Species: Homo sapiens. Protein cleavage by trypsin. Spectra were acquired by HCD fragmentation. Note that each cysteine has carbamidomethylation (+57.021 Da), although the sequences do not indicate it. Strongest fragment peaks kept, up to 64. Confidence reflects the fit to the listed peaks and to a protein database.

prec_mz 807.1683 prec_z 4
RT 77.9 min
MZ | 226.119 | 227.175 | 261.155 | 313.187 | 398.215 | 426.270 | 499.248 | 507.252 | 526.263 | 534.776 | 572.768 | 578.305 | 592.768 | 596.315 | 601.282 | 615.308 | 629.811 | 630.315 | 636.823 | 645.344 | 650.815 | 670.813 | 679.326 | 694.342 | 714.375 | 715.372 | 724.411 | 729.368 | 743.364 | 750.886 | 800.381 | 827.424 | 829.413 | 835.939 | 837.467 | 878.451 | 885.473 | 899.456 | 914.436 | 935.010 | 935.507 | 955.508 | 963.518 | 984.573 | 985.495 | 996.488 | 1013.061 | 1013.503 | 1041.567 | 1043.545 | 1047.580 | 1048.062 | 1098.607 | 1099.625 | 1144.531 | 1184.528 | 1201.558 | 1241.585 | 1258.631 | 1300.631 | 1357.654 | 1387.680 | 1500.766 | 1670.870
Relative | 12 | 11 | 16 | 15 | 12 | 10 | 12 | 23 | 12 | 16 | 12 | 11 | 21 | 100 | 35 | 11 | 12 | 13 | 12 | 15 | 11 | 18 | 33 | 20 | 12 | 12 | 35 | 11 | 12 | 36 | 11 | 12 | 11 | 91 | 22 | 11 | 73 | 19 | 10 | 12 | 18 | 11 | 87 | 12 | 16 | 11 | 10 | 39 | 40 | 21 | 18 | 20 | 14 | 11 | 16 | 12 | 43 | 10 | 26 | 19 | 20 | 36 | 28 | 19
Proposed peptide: VGCQLRANNMGVGVVGIIECNFLKPTHNK, probability 99%
Formula: C138H229N43O40S3 | Calculated mass: 3224.6369 Da | Matched intensity: 77% | Bond coverage: 18 of 28 | Protein's organism: Homo sapiens | Precursor neutral mass: 3224.644 Da | Order taken from the database: V1-R6, A7-N8, G16-I17, F22-L23, P25-T26, N28-K29
Interpreted peaks: int(II) at 227.175 | y2 at 261.155 | int(GVGV) at 313.187 | y3 at 398.215 | b9++ at 507.252 | b10++ at 572.768 | y5-H2O at 578.305 | b11-NH3++ at 592.768 | y5 at 596.315 | b11++ at 601.282 | b12++ at 650.815 | b13-NH3++ at 670.813 | b13++ at 679.326 | y11++ at 694.342 | b6 at 714.375 | y6 at 724.411 | y12++ at 750.886 | y14-NH3++ at 827.424 | y14++ at 835.939 | y15++ at 885.473 | b8 at 899.456 | y16++ at 935.010 | y16++ 13C at 935.507 | y17++ at 963.518 | y8 at 984.573 | a9 at 985.495 | y18++ at 1013.061 | b9 at 1013.503 | y19++ at 1041.567 | y9 at 1098.607 | b10 at 1144.531 | b11-NH3 at 1184.528 | b11 at 1201.558 | y10 at 1258.631 | b12 at 1300.631 | b13 at 1357.654 | y11 at 1387.680 | y12 at 1500.766 | y14 at 1670.870